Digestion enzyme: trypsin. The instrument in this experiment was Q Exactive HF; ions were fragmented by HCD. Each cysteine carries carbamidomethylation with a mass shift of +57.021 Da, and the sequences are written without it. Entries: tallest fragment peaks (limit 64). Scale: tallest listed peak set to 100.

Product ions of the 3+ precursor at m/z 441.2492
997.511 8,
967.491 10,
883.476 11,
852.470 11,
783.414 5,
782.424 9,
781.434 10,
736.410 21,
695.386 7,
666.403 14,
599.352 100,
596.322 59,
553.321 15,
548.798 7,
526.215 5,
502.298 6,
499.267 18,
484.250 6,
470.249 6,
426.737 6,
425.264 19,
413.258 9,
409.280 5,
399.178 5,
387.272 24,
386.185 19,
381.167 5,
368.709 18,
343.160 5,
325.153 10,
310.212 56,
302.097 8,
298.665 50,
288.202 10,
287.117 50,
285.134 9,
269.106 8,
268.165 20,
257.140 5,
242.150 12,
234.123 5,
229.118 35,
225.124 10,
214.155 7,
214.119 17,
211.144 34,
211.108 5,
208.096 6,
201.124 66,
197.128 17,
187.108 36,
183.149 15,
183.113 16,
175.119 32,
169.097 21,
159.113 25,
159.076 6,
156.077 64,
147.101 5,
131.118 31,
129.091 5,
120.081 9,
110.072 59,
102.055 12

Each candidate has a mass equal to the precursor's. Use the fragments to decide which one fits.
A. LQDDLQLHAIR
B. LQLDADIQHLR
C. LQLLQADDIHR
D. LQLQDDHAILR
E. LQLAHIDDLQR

Choose B, LQLDADIQHLR. Ion types: b and y; matched: 3 for A, 11 for B, 5 for C, 5 for D and 4 for E.

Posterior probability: 90%
Peak identities: 110.072 is imm(H), 175.119 is y1, 214.155 is a2, 225.124 is b2-NH3, 242.150 is b2, 288.202 is y2, 425.264 is y3, 426.737 is y7++, 484.250 is y8++, 553.321 is y4, 666.403 is y5, 781.434 is y6, 852.470 is y7, 967.491 is y8
Likely interfering peptide: VEVNFHPDLVR (3+), giving 229.118 is b2, 387.272 is y3, 502.298 is y4, 599.352 is y5, 736.410 is y6, 883.476 is y7